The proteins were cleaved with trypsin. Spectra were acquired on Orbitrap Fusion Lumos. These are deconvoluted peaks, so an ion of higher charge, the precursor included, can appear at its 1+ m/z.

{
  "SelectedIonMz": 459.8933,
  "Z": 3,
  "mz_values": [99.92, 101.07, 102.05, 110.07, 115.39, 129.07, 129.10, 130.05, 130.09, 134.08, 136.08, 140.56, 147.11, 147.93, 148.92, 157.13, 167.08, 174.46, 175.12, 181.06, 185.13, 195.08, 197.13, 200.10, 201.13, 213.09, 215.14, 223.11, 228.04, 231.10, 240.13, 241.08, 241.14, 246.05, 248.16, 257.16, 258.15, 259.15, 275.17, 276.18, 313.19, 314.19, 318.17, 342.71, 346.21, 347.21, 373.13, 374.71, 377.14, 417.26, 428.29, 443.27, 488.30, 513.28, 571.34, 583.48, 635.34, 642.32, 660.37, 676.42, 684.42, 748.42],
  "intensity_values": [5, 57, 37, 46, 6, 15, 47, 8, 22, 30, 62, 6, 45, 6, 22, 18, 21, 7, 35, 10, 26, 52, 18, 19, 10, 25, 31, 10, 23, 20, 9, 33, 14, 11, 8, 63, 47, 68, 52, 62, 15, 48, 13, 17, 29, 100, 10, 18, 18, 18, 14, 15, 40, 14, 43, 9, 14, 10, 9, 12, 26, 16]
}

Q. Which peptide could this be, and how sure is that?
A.
* EEEEILM[Oxidation]ANKR (confident)

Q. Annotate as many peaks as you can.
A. 571.34 y5-CH4SO; 488.30 y4; 102.05 a1; 175.12 y1; 241.08 b2-H2O; 684.42 y6-CH4SO; 231.10 a2; 374.71 y6++; 417.26 y3; 342.71 y6-CH4SO++; 748.42 y6; 635.34 y5; 318.17 y5++

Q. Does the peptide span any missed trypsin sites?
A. Yes, 1: after K10.

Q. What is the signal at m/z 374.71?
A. m/z 374.71 = y6++; the last 6 residues (LMANKR), charge 2+.

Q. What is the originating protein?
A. Angiomotin (AMOT, Q4VCS5), residues 730 to 740.

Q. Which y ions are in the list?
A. y1, y3, y4, y5 and y6.